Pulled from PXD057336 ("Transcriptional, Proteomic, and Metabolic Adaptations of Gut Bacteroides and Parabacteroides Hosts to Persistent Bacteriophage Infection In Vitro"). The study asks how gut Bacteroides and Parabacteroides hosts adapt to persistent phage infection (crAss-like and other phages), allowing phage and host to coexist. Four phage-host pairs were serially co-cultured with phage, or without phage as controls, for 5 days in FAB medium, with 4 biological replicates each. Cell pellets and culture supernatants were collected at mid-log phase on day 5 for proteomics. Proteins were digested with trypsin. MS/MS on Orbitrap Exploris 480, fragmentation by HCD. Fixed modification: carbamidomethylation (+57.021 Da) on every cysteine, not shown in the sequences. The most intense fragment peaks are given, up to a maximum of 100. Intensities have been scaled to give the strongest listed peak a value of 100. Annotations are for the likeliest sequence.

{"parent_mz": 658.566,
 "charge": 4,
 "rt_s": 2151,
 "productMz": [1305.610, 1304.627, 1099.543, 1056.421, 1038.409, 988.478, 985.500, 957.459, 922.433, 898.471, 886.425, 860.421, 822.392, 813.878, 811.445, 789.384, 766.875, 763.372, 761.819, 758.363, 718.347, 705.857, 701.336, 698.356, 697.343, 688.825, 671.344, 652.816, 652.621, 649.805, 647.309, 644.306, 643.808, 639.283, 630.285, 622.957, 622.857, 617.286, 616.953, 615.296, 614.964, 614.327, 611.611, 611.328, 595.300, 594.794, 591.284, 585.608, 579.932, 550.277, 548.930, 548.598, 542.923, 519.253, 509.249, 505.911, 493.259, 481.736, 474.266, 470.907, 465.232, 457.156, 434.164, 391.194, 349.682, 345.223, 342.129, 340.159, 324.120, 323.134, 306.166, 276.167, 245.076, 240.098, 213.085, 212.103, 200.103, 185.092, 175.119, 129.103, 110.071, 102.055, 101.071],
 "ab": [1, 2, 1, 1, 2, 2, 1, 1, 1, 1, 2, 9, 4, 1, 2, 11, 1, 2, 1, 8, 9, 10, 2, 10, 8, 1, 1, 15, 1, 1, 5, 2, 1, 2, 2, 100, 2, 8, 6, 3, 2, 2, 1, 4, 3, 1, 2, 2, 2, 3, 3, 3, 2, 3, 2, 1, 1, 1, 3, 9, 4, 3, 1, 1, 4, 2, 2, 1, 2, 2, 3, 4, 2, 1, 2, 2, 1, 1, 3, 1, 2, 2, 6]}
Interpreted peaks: 175.119 [y1]; 276.167 [y2]; 391.194 [y3]; 519.253 [y4]; 647.309 [y5]; 718.347 [y6]; 789.384 [y7]; 860.421 [y8]; 988.478 [y9]; 481.736 [b7^2]; 595.300 [b9^2]; 1304.627 [b10]; 652.816 [b10^2]; 701.336 [b11^2]; 758.363 [b12^2]; 505.911 [b12^3]; 822.392 [b13^2]; 548.598 [b13^3]; 886.425 [b14^2]; 591.284 [b14^3]; 614.964 [b15^3]; 957.459 [b16^2]; 630.285 [y5-17]; 643.808 [b10-18^2]; 644.306 [b10-17^2]; 813.878 [b13-17^2]; 340.159 [internal PNQ]; 101.071 [immonium Q]; 102.055 [immonium E]; 548.930 [b13^3 isotope]; 615.296 [b15^3 isotope]
Candidates, best first:
1. YREQKQELNDPNQQAAAQQDTR | 0.99
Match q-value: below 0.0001
Protein match: Protein translocase subunit SecA (secA, A0A6N2WLR3)
Residues: 1041-1062
Precursor neutral mass: 2630.235 Da